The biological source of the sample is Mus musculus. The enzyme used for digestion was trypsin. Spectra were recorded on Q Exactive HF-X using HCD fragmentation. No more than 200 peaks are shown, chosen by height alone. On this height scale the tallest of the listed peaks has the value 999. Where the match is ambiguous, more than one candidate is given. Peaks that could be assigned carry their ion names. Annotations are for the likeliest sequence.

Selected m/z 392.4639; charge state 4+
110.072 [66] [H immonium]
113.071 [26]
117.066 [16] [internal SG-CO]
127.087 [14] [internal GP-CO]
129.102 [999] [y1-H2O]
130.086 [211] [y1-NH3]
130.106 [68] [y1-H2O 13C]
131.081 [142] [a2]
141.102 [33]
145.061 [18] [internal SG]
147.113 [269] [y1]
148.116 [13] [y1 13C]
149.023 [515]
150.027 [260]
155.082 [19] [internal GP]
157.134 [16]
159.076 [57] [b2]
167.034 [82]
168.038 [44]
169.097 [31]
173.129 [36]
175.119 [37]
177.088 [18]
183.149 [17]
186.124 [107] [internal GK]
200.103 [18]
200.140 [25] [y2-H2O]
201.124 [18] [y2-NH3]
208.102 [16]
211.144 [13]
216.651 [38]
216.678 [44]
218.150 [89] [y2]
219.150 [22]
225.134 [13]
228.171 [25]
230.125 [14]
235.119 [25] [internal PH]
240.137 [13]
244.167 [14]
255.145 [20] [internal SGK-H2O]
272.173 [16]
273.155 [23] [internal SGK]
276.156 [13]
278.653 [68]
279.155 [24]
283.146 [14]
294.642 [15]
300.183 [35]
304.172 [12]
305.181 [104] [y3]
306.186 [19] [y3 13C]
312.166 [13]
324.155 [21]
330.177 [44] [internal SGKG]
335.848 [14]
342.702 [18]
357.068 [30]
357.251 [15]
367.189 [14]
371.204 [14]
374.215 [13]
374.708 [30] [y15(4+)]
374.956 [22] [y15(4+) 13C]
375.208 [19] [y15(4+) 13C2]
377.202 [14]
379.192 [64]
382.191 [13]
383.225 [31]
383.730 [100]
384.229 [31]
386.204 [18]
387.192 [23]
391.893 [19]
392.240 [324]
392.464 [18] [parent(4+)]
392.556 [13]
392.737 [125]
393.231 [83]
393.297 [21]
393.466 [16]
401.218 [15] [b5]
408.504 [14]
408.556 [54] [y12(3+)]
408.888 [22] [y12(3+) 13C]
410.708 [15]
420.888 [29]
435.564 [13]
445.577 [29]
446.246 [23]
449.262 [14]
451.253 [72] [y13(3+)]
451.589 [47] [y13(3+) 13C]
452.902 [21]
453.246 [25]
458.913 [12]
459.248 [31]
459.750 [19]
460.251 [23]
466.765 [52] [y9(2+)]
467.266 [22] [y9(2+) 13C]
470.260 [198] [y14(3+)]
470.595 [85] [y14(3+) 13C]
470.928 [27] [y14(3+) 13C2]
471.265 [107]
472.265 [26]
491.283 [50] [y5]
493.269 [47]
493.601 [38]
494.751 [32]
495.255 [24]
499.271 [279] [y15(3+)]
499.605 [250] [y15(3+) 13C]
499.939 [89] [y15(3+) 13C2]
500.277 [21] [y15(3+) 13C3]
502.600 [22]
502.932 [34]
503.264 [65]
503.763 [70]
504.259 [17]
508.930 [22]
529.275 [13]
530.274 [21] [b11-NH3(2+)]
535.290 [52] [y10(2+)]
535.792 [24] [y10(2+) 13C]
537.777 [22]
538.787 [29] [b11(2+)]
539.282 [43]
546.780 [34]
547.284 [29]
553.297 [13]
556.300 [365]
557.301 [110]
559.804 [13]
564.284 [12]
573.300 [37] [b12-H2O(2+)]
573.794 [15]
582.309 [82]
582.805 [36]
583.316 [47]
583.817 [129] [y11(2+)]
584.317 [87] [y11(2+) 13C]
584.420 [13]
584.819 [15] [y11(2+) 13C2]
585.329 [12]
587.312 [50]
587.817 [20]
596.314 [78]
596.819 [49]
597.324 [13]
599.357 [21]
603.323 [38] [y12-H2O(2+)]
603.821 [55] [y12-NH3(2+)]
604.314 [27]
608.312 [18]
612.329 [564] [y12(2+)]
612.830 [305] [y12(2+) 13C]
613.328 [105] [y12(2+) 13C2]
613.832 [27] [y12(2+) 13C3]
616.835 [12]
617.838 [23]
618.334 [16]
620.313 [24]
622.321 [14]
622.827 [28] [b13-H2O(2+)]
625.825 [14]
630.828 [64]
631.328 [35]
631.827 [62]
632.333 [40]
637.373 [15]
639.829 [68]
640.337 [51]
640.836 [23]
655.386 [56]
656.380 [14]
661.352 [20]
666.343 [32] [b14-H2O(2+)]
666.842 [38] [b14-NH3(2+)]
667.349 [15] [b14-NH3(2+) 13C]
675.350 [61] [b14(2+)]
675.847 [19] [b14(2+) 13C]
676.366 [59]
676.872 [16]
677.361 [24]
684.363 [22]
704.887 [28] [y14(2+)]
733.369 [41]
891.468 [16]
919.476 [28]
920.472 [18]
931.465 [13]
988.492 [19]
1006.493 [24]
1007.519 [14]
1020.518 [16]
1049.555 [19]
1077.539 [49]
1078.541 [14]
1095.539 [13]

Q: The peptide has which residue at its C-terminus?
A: The residue is lysine (K).

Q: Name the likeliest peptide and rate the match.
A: {"ASGKGPHVRADSVSAK": "99%"}